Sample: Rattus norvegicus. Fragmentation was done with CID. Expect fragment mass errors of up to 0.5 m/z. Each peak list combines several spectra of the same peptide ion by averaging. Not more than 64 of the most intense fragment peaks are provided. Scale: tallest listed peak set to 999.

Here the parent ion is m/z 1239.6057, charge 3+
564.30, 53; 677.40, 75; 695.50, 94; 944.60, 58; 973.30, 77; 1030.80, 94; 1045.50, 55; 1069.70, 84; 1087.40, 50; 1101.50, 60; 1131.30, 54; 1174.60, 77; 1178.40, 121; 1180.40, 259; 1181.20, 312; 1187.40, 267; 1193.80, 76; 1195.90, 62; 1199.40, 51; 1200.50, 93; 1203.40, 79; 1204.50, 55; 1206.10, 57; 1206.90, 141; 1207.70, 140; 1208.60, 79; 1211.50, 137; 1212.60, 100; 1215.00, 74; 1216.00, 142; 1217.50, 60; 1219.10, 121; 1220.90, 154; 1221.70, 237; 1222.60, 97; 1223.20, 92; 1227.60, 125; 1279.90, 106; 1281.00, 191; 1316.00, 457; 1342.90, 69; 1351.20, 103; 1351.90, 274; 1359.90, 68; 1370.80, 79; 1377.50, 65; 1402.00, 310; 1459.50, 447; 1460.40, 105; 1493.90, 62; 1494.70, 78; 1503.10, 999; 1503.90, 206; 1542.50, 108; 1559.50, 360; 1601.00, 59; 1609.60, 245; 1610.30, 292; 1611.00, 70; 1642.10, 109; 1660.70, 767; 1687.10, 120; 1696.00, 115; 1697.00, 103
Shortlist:
#1 TGPAATTLSDTAAAESLVDSSEVTVIGFFKDAGSDSAK (high)
Mods: none; Formula: C159H254N40O62; Intensity explained: 47%; Backbone bonds with an ion: 13 of 37; From protein: Protein disulfide-isomerase (P4hb, P04785); Residues: 135-172; Taxon: Rattus norvegicus
Peak assignments: y30^2 (1503.10), y33^2 (1660.70), y26^2 (1316.00), y29^2 (1459.50), y31^2 (1559.50), y28^2 (1402.00), y23^2 (1180.40), y32^2 (1609.60), b14-H2O or y12-H2O (1211.50), y34^2 (1696.00), y27^2 (1351.20), b8-H2O (695.50), y20^2 (1030.80), y30-H2O^2 (1493.90), y32-H2O^2 (1601.00), y37^3 (1206.10), y6 (564.30), b12 (1087.40)